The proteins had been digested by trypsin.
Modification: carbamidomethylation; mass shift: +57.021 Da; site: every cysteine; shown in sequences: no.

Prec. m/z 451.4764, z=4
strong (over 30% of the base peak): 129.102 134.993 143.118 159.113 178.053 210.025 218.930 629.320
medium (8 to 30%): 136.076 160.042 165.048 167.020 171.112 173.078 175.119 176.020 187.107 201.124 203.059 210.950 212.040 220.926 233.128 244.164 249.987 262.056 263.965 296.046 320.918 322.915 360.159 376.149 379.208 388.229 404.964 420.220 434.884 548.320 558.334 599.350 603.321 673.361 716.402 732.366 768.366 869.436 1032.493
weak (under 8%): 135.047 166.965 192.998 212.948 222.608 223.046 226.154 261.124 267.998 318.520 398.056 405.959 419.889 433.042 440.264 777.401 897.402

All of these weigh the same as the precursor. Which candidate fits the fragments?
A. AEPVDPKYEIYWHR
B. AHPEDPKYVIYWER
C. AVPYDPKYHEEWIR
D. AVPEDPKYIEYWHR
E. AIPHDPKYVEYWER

Which one? C, AVPYDPKYHEEWIR.

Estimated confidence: almost certain, 99%
Assignments: [(143.118, "a2"), (629.320, "y9++"), (136.076, "immonium Y"), (175.119, "y1"), (1032.493, "y7"), (869.436, "y6"), (420.220, "y9+++ 13C"), (171.112, "b2"), (603.321, "y4"), (732.366, "y5"), (768.366, "y11++"), (419.889, "y9+++")]